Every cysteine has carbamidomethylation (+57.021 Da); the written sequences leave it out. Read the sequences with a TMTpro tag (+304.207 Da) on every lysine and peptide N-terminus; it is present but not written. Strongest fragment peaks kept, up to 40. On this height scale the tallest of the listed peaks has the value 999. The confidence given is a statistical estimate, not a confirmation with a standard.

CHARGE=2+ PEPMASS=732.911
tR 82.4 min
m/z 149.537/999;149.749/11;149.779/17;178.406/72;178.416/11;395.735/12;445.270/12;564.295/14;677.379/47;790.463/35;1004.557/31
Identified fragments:
mz,ion
564.295,b3 +GSD
677.379,b4 +I
790.463,b5 +I
1004.557,b7 +VD
Suggested sequence: GSDIIVDLEVT, 90%
Share of listed intensity explained: 10% | Protein match: DnaJ homolog subfamily B member 11 (DNAJB11, Q9UBS4) | Termini: one end was not made by the enzyme | Stretches of unproven order: G1-D3, V6-D7, L8-T11

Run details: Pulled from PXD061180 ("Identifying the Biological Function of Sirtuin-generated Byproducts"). Taxonomy: Homo sapiens. Sample conditions: strain: HCT116; material: cell lysate; extract: soluble fraction after 48-58 °C heat gradient; multiplexed treatments: water control, O-acetyl-ADP-ribose, ADP-ribose, nicotinamide, NAD, AMP (1 mM each). Proteolysis: trypsin. Note that the data were acquired on Orbitrap Fusion Lumos with HCD fragmentation.